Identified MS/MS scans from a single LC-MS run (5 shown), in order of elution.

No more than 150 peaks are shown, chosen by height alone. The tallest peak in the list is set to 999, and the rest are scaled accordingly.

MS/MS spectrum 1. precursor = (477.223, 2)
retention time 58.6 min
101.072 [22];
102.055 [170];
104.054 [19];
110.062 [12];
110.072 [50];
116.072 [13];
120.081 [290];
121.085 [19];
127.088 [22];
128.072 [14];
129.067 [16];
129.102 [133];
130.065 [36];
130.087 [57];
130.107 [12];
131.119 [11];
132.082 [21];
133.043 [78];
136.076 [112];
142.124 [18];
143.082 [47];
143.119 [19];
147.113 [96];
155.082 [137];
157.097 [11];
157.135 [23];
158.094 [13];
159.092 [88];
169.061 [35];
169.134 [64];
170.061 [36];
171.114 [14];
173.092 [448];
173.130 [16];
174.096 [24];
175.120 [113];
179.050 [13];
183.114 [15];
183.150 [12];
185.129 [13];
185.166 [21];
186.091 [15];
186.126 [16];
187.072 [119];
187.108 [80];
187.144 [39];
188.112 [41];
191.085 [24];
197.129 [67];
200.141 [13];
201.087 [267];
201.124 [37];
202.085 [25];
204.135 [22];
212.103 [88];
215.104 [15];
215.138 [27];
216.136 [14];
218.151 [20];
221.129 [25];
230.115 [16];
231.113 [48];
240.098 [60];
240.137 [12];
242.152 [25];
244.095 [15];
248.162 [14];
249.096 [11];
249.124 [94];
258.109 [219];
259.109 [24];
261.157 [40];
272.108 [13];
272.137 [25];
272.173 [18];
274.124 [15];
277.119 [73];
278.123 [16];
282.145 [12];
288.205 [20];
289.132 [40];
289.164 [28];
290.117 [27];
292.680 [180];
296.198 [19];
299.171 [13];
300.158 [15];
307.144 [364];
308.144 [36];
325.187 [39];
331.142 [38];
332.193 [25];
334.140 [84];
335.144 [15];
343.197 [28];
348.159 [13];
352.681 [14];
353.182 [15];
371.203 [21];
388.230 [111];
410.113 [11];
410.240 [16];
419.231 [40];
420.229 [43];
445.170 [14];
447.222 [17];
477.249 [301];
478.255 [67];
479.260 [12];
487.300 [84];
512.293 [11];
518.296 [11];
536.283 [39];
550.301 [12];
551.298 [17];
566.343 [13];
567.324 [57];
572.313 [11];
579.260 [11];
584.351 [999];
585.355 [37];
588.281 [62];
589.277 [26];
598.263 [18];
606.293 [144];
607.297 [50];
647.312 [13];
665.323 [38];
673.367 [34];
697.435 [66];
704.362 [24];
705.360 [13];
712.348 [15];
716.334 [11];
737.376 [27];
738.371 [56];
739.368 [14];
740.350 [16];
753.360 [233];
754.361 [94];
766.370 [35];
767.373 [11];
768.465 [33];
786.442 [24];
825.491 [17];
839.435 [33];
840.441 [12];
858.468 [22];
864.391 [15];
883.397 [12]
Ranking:
1) AEFEGLC[+57.0215]K, probability 98%
Molecular formula: C41H64N10O14S
Calculated mass: 952.4324 Da
Bonds covered: 5 of 7
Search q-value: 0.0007
Observed mass: 952.431 Da
Fragment matches: 102.055 imm. E, 120.081 imm. F, 121.085 imm. F M+1, 129.102 y1-H2O, 130.087 y1-NH3, 130.107 y1-H2O M+1, 133.043 imm. C(cam), 147.113 y1, 173.092 a2, 174.096 a2 M+1, 201.087 b2, 282.145 EGL-H2O internal, 289.132 y2-H2O, 290.117 y2-NH3, 300.158 EGL internal, 307.144 y2, 308.144 y2 M+1, 331.142 GLC[+57.0215] internal, 334.140 FEG internal, 335.144 FEG internal M+1, 348.159 b3, 420.229 y3, 447.222 FEGL internal, 588.281 y5-H2O, 606.293 y5, 607.297 y5 M+1, 753.360 y6, 754.361 y6 M+1, 864.391 y7-H2O

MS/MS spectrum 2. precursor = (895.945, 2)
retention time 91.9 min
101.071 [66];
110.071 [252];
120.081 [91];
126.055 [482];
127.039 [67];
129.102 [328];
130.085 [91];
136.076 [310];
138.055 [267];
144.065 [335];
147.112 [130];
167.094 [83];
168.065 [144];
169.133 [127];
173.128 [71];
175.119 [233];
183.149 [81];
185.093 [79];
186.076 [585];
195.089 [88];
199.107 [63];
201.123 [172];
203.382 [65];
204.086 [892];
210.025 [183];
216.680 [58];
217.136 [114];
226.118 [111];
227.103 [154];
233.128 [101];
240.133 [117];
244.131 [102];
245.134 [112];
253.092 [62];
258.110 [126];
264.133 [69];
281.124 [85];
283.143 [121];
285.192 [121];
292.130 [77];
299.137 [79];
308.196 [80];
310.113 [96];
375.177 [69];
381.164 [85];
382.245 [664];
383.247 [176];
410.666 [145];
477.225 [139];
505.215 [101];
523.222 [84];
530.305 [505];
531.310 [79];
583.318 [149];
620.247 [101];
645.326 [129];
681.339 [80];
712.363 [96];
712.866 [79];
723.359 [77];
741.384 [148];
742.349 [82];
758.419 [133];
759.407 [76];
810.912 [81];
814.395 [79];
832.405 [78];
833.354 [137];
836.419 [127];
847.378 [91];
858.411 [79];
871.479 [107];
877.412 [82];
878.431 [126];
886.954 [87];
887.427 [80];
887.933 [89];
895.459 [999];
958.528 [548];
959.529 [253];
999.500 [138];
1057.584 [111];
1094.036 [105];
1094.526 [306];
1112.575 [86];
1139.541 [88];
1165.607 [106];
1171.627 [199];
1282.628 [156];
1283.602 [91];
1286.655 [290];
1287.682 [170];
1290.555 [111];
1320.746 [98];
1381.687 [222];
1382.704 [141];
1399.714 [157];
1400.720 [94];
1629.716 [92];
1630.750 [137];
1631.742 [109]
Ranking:
1) YFGHDNVSILDGGLQR, probability 99%
Molecular formula: C79H119N23O25
Calculated mass: 1789.8747 Da
Bonds covered: 11 of 15
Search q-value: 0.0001
Observed mass: 1789.875 Da
Fragment matches: 101.071 imm. Q, 110.071 imm. H, 120.081 imm. F, 136.076 imm. Y, 175.119 y1, 283.143 a2, 310.113 GHD internal, 477.225 a4, 505.215 b4, 530.305 y5, 531.310 y5 M+1, 620.247 b5, 645.326 y6, 712.363 y13^2, 712.866 y13^2 M+1, 741.384 y7-NH3, 758.419 y7, 814.395 y15^2, 833.354 b7, 871.479 y8, 886.954 p-H2O^2, 887.427 p-NH3^2, 887.933 p-NH3^2 M+1, 958.528 y9, 959.529 y9 M+1, 1057.584 y10, 1171.627 y11, 1286.655 y12

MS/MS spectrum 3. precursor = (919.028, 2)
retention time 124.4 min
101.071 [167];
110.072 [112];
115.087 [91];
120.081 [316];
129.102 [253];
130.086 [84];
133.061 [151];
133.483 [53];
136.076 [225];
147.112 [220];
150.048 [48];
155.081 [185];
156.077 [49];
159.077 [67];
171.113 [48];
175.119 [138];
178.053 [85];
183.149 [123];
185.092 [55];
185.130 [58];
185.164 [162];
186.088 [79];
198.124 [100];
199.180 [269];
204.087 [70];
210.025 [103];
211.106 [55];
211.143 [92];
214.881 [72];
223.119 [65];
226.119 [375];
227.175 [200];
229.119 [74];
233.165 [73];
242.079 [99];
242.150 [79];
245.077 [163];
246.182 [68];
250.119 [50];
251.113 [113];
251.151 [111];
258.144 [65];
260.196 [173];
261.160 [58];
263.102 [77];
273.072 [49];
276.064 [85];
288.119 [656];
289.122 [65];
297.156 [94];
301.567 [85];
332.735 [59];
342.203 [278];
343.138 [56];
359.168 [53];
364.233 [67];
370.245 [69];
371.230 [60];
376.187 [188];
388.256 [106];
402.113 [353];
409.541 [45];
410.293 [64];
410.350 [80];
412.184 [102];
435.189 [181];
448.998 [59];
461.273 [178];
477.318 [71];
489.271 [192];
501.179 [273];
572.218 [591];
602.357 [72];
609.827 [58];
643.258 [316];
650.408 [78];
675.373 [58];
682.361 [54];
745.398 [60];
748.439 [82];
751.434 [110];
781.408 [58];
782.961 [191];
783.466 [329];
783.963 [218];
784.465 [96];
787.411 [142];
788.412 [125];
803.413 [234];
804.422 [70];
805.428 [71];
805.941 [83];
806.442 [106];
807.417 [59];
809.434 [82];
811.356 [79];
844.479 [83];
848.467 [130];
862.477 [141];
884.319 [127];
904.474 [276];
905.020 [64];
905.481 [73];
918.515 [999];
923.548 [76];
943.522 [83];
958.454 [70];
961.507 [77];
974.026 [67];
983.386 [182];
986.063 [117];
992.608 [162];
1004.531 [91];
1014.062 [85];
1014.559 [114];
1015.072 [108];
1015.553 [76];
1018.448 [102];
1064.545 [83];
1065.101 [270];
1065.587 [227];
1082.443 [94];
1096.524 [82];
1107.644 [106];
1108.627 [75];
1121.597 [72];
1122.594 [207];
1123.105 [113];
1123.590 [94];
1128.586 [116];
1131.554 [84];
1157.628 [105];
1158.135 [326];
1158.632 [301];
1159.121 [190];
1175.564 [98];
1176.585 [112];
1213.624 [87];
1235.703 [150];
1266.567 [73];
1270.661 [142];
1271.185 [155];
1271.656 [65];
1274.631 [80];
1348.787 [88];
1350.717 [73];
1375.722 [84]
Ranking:
1) IIDFLQDKLTYVQLK, probability 99%
Molecular formula: C87H141N19O24
Calculated mass: 1836.0397 Da
Bonds covered: 12 of 14
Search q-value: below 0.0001
Observed mass: 1836.041 Da
Fragment matches: 101.071 imm. Q, 120.081 imm. F, 129.102 y1-H2O, 130.086 y1-NH3, 136.076 imm. Y, 147.112 y1, 199.180 a2, 227.175 b2, 260.196 y2, 342.203 b3, 370.245 y3-H2O, 371.230 y3-NH3, 376.187 IDF internal, 388.256 y3, 461.273 a4, 489.271 b4, 602.357 b5, 748.439 y12^2, 751.434 y6, 805.941 y13^2, 806.442 y13^2 M+1, 862.477 y14^2, 992.608 y8, 1107.644 y9, 1235.703 y10, 1348.787 y11, 1350.717 b11

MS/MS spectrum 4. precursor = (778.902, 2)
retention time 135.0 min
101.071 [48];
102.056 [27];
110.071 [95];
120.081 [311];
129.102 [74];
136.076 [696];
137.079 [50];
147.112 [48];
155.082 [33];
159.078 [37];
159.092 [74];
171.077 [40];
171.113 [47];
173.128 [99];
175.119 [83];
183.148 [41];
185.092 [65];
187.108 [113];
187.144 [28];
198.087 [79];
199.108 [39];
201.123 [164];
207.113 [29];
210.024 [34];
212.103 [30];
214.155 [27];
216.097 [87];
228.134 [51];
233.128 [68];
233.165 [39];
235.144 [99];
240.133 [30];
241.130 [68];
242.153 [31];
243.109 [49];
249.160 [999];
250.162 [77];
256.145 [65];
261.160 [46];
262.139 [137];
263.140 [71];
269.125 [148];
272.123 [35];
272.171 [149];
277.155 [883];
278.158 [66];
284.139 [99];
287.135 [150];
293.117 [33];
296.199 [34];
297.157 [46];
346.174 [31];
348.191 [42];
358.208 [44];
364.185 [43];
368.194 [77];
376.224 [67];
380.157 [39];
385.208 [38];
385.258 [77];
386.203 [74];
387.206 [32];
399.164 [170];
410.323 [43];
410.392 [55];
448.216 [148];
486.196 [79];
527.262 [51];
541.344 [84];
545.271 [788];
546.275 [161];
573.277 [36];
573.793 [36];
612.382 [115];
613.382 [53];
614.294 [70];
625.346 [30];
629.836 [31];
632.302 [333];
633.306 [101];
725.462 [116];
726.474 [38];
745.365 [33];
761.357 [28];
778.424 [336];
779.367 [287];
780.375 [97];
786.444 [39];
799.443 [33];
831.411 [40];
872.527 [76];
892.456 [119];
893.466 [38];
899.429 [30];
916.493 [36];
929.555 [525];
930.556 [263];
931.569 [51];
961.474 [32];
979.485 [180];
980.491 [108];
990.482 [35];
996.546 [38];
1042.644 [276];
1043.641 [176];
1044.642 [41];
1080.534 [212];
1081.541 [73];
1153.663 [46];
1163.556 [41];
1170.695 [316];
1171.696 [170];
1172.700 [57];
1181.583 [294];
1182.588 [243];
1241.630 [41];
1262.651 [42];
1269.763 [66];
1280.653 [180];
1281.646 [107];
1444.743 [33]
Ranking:
1) LYVTTSLFSPWDK, probability 99%
Molecular formula: C75H109N15O21
Calculated mass: 1555.7922 Da
Bonds covered: 10 of 12
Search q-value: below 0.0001
Observed mass: 1555.789 Da
Fragment matches: 120.081 imm. F, 129.102 y1-H2O, 136.076 imm. Y, 137.079 imm. Y M+1, 147.112 y1, 159.092 imm. W, 173.128 VT-CO internal, 185.092 SP internal, 201.123 VT internal, 233.165 LF-CO internal, 235.144 YV-CO internal, 249.160 a2, 250.162 a2 M+1, 256.145 PW-CO internal, 261.160 LF internal, 262.139 y2, 263.140 YV internal, 277.155 b2, 278.158 b2 M+1, 284.139 PW internal, 346.174 YVT-H2O internal, 348.191 SLF internal, 358.208 b3-H2O, 364.185 YVT internal, 376.224 b3, 399.164 PWD internal, 448.216 y3, 486.196 SPWD internal, 527.262 y4-H2O, 545.271 y4, 546.275 y4 M+1, 614.294 y5-H2O, 632.302 y5, 633.306 y5 M+1, 761.357 y6-H2O, 892.456 y7, 893.466 y7 M+1, 961.474 y8-H2O, 979.485 y8, 980.491 y8 M+1, 1080.534 y9, 1081.541 y9 M+1, 1181.583 y10, 1182.588 y10 M+1, 1262.651 y11-H2O, 1280.653 y11, 1281.646 y11 M+1
Another precursor seems to contribute: GGTAVQLGFIAGVIPR, charge 2, m/z 778.45; its peaks: 175.119 y1, 216.097 b3, 272.171 y2, 287.135 b4, 385.258 y3, 386.203 b5, 541.344 y5, 612.382 y6, 725.462 y7, 929.555 y9, 1042.644 y10, 1170.695 y11, 1269.763 y12

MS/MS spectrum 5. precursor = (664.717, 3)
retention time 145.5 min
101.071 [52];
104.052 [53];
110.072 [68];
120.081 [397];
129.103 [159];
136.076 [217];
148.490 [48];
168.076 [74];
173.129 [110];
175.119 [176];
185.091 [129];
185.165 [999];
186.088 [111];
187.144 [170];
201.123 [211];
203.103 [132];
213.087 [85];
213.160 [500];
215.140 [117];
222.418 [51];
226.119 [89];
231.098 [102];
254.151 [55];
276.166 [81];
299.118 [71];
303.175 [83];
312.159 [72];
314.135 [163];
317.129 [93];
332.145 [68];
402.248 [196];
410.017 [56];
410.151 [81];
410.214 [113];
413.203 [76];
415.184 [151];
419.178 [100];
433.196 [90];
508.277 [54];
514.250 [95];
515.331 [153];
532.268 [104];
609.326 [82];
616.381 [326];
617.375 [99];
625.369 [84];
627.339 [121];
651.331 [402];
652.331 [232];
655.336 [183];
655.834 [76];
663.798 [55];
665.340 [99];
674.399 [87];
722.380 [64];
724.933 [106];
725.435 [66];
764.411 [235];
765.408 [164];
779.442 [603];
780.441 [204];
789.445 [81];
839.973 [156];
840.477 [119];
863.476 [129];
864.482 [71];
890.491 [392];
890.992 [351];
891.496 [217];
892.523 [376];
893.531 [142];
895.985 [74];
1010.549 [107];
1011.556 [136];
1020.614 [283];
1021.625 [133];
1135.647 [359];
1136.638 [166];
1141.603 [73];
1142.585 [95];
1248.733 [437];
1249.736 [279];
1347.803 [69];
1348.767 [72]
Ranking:
1) VLTTETVLDKLYTIVQR, probability 99%
Molecular formula: C90H154N22O28
Calculated mass: 1991.1303 Da
Bonds covered: 15 of 16
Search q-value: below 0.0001
Observed mass: 1991.129 Da
Fragment matches: 101.071 imm. Q, 136.076 imm. Y, 173.129 TV-CO internal, 175.119 y1, 185.091 TT-H2O internal, 185.165 a2, 187.144 LT-CO internal, 201.123 TV internal, 203.103 TT internal, 213.087 TE-H2O internal, 213.160 b2, 215.140 LT internal, 231.098 TE internal, 303.175 y2, 314.135 TTE-H2O internal, 332.145 TTE internal, 402.248 y3, 433.196 TTET internal, 515.331 y4, 616.381 y5, 627.339 b6-H2O, 674.399 y11^2, 724.933 y12^2, 725.435 y12^2 M+1, 779.442 y6, 780.441 y6 M+1, 789.445 y13^2, 839.973 y14^2, 840.477 y14^2 M+1, 890.491 y15^2, 890.992 y15^2 M+1, 891.496 y15^2 M+2, 892.523 y7, 893.531 y7 M+1, 1020.614 y8, 1021.625 y8 M+1, 1135.647 y9, 1248.733 y10, 1249.736 y10 M+1, 1347.803 y11

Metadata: The biological material was derived from Dreissena rostriformis bugensis. Proteolytic enzyme: trypsin. Measurements were performed with Q Exactive HF-X as the instrument.